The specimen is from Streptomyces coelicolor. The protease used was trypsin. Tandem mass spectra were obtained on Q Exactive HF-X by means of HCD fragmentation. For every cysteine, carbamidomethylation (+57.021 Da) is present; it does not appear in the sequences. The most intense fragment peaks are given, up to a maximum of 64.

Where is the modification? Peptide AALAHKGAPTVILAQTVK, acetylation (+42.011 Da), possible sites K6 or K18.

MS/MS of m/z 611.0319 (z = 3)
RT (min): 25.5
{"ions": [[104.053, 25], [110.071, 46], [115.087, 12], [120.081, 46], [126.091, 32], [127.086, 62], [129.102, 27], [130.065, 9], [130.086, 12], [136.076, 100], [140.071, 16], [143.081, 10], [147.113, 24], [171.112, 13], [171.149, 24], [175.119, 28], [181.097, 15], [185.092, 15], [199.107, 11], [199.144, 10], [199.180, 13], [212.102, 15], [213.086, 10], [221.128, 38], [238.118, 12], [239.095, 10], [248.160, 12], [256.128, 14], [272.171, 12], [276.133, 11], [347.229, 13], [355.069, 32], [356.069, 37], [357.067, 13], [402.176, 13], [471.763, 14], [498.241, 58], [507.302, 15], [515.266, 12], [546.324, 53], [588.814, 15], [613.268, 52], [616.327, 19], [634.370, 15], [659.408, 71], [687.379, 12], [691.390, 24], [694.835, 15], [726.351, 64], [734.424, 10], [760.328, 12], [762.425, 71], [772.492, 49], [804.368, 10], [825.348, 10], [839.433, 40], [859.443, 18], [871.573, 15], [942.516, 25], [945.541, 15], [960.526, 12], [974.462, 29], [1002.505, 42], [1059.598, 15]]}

The site turns out to be K6: AALAHK[Acetyl]GAPTVILAQTVK. Supporting ion data: y5 at 546.324, y6 at 659.408 and b8 at 762.425. Fit: K6, not K18.

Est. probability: 99%
Peaks accounted for: 110.071: immonium H, 115.087: a2, 126.091: immonium K(ac)-NH3, 129.102: y1-H2O, 130.086: y1-NH3, 143.081: b2, 147.113: y1, 347.229: y3, 471.763: b10-H2O²⁺, 546.324: y5, 634.370: b6, 659.408: y6, 691.390: b7, 734.424: b15-NH3²⁺, 762.425: b8, 772.492: y7, 942.516: b10-H2O, 960.526: b10, 1059.598: b11